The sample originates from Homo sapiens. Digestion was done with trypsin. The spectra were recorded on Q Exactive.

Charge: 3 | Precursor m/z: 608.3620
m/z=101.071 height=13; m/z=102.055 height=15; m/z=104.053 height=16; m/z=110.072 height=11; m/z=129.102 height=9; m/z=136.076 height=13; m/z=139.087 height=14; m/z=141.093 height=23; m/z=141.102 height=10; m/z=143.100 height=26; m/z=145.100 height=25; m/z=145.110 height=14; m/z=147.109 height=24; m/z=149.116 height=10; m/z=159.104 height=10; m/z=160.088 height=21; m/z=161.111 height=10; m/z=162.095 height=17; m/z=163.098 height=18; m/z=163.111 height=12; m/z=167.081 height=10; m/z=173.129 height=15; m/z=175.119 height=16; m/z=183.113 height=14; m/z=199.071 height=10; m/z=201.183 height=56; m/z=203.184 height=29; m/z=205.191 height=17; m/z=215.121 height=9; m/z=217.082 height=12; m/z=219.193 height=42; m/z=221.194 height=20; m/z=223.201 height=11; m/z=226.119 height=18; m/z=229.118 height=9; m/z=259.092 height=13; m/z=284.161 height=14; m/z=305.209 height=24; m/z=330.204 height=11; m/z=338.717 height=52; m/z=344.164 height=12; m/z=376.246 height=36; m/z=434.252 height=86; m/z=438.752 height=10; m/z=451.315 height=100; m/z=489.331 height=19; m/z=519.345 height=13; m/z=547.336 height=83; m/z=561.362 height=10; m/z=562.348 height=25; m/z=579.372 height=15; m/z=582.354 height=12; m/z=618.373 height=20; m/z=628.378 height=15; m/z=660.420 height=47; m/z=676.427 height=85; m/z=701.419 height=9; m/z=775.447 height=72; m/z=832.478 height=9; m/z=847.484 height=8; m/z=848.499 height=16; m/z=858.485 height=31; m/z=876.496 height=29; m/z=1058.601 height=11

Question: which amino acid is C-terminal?
It is lysine (K).

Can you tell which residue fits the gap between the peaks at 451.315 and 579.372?
Gap: 128.057 | Match: glutamine (Q) | Residue mass: 128.059

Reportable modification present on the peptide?
Yes, specifically an iTRAQ 8-plex tag on the N-terminus and an iTRAQ 8-plex tag on K11.

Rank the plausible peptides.
(itraq8)-ELLDTVTAPQK(itraq8), 0.99

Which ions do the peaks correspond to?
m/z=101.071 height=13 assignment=imm Q; m/z=102.055 height=15 assignment=imm E; m/z=104.053 height=16 assignment=n/a; m/z=110.072 height=11 assignment=n/a; m/z=129.102 height=9 assignment=n/a; m/z=136.076 height=13 assignment=n/a; m/z=139.087 height=14 assignment=n/a; m/z=141.093 height=23 assignment=n/a; m/z=141.102 height=10 assignment=n/a; m/z=143.100 height=26 assignment=n/a; m/z=145.100 height=25 assignment=n/a; m/z=145.110 height=14 assignment=n/a; m/z=147.109 height=24 assignment=n/a; m/z=149.116 height=10 assignment=n/a; m/z=159.104 height=10 assignment=n/a; m/z=160.088 height=21 assignment=n/a; m/z=161.111 height=10 assignment=n/a; m/z=162.095 height=17 assignment=n/a; m/z=163.098 height=18 assignment=n/a; m/z=163.111 height=12 assignment=n/a; m/z=167.081 height=10 assignment=n/a; m/z=173.129 height=15 assignment=n/a; m/z=175.119 height=16 assignment=n/a; m/z=183.113 height=14 assignment=n/a; m/z=199.071 height=10 assignment=int DT-18; m/z=201.183 height=56 assignment=n/a; m/z=203.184 height=29 assignment=n/a; m/z=205.191 height=17 assignment=n/a; m/z=215.121 height=9 assignment=n/a; m/z=217.082 height=12 assignment=int DT; m/z=219.193 height=42 assignment=n/a; m/z=221.194 height=20 assignment=n/a; m/z=223.201 height=11 assignment=n/a; m/z=226.119 height=18 assignment=int PQ; m/z=229.118 height=9 assignment=int LD; m/z=259.092 height=13 assignment=n/a; m/z=284.161 height=14 assignment=n/a; m/z=305.209 height=24 assignment=tag ion; m/z=330.204 height=11 assignment=y3-17^2; m/z=338.717 height=52 assignment=y3^2; m/z=344.164 height=12 assignment=n/a; m/z=376.246 height=36 assignment=n/a; m/z=434.252 height=86 assignment=b1; m/z=438.752 height=10 assignment=n/a; m/z=451.315 height=100 assignment=y1; m/z=489.331 height=19 assignment=n/a; m/z=519.345 height=13 assignment=a2; m/z=547.336 height=83 assignment=b2; m/z=561.362 height=10 assignment=y2-18; m/z=562.348 height=25 assignment=y2-17; m/z=579.372 height=15 assignment=y2; m/z=582.354 height=12 assignment=n/a; m/z=618.373 height=20 assignment=n/a; m/z=628.378 height=15 assignment=n/a; m/z=660.420 height=47 assignment=b3; m/z=676.427 height=85 assignment=y3; m/z=701.419 height=9 assignment=n/a; m/z=775.447 height=72 assignment=b4; m/z=832.478 height=9 assignment=n/a; m/z=847.484 height=8 assignment=n/a; m/z=848.499 height=16 assignment=a5; m/z=858.485 height=31 assignment=b5-18; m/z=876.496 height=29 assignment=b5; m/z=1058.601 height=11 assignment=b7-18

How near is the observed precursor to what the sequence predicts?
Error in ppm: -1.1 (calculated m/z 608.3627).

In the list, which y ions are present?
y1, y2 and y3.